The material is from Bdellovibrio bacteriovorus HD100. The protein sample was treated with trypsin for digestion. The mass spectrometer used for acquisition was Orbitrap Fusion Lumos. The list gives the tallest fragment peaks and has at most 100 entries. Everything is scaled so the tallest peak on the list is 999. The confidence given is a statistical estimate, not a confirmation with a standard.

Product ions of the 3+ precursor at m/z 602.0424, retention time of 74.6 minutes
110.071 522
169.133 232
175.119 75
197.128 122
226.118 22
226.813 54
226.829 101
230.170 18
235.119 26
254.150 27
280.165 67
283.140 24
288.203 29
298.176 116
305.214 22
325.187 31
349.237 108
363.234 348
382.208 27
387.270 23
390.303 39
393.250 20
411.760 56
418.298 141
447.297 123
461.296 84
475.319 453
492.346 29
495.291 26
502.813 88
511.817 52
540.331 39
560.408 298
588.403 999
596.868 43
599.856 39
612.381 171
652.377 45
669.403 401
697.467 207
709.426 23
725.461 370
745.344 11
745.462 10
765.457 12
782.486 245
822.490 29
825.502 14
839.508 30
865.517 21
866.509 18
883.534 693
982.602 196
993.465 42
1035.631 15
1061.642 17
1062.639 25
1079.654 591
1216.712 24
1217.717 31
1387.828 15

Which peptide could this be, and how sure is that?
(+304.21)-LGLHPVTLGPQVLR (0.99)

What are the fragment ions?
{"y1": 175.119, "y2": 288.203, "y3": 387.270, "y5": 612.381, "y6": 669.403, "y7": 782.486, "y8": 883.534, "y9": 982.602, "y10": 1079.654, "y10++": 540.331, "y11": 1216.712, "b1": 418.298, "b2": 475.319, "b3": 588.403, "b4": 725.461, "b4++": 363.234, "b5++": 411.760, "b6++": 461.296, "b7++": 511.817, "b9++": 596.868, "b11++": 709.426, "y6-NH3": 652.377, "y7-NH3": 765.457, "y8-H2O": 865.517, "y8-NH3": 866.509, "y10-H2O": 1061.642, "y11-H2O++": 599.856, "b7-H2O++": 502.813, "a1": 390.303, "a3": 560.408, "a4": 697.467, "internal PV-CO": 169.133, "internal PV": 197.128, "internal PQ": 226.118, "internal HP": 235.119, "internal PVT-H2O": 280.165, "internal GPQ": 283.140, "internal PVT": 298.176, "internal PQV": 325.187, "internal GPQV": 382.208, "imm(H)": 110.071, "tag ion": 305.214, "y11 iso1": 1217.717}